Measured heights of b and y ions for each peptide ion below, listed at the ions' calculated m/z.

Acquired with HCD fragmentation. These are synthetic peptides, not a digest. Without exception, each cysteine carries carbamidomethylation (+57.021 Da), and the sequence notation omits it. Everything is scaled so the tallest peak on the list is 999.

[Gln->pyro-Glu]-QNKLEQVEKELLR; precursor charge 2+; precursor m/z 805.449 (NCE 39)
175.119 -> I=639 <y1>
226.082 -> I=100 <b2>
288.203 -> I=140 <y2>
354.177 -> I=210 <b3>
401.287 -> I=390 <y3>
467.261 -> I=839 <b4>
530.330 -> I=210 <y4>
572.322 -> I=20 <y9(2+)>
596.304 -> I=240 <b5>
628.864 -> I=30 <y10(2+)>
658.425 -> I=549 <y5>
692.912 -> I=40 <y11(2+)>
724.362 -> I=60 <b6>
787.467 -> I=609 <y6>
886.536 -> I=639 <y7>
1014.594 -> I=649 <y8>
1143.637 -> I=999 <y9>
1256.721 -> I=390 <y10>

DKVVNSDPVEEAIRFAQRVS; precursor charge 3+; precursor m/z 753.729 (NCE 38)
244.129 -> I=200 <b2>
343.198 -> I=180 <b3>
442.266 -> I=50 <b4>
524.307 -> I=50 <y9(2+)>
560.315 -> I=20 <y5>
588.828 -> I=70 <y10(2+)>
653.349 -> I=10 <y11(2+)>
702.883 -> I=10 <y12(2+)>
707.383 -> I=30 <y6>
751.410 -> I=999 <y13(2+)>
808.923 -> I=50 <y14(2+)>
852.439 -> I=110 <y15(2+)>
909.461 -> I=230 <y16(2+)>
949.984 -> I=20 <b17(2+)>
958.995 -> I=290 <y17(2+)>
1008.529 -> I=150 <y18(2+)>

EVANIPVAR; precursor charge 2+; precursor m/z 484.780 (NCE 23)
175.119 -> I=30 <y1>
221.642 -> I=10 <y4(2+)>
229.118 -> I=130 <b2>
246.156 -> I=40 <y2>
345.224 -> I=50 <y3>
370.724 -> I=20 <y7(2+)>
414.198 -> I=60 <b4>
420.259 -> I=10 <y8(2+)>
442.277 -> I=999 <y4>
527.282 -> I=70 <b5>
555.361 -> I=130 <y5>
669.404 -> I=160 <y6>
723.404 -> I=20 <b7>
740.441 -> I=400 <y7>

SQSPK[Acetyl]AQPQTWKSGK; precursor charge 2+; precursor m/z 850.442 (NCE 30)
147.113 -> I=10 <y1>
204.134 -> I=40 <y2>
216.098 -> I=220 <b2>
291.166 -> I=130 <y3>
303.130 -> I=100 <b3>
419.261 -> I=90 <y4>
570.288 -> I=20 <b5>
605.341 -> I=60 <y5>
641.325 -> I=80 <b6>
650.854 -> I=60 <y11(2+)>
699.380 -> I=999 <y12(2+)>
706.388 -> I=60 <y6>
742.896 -> I=400 <y13(2+)>
769.384 -> I=70 <b7>
931.500 -> I=579 <y8>
1059.558 -> I=60 <y9>
1095.543 -> I=10 <b10>
1130.595 -> I=210 <y10>
1300.701 -> I=20 <y11>
1397.754 -> I=190 <y12>
1484.786 -> I=60 <y13>

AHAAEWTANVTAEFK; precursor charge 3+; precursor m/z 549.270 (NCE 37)
147.113 -> I=270 <y1>
209.103 -> I=999 <b2>
280.140 -> I=739 <b3>
294.181 -> I=839 <y2>
351.178 -> I=480 <b4>
423.224 -> I=220 <y3>
480.220 -> I=759 <b5>
494.261 -> I=440 <y4>
595.309 -> I=849 <y5>
666.299 -> I=370 <b6>
694.377 -> I=300 <y6>
750.349 -> I=130 <b14(2+)>
767.347 -> I=180 <b7>
808.420 -> I=410 <y7>
838.384 -> I=150 <b8>
879.457 -> I=230 <y8>
952.427 -> I=60 <b9>

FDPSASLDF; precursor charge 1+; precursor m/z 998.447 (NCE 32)
166.086 -> I=190 <y1>
263.103 -> I=470 <b2>
281.113 -> I=480 <y2>
447.187 -> I=220 <b4>
518.225 -> I=490 <b5>
605.257 -> I=899 <b6>
718.341 -> I=609 <b7>
736.351 -> I=999 <y7>
833.368 -> I=180 <b8>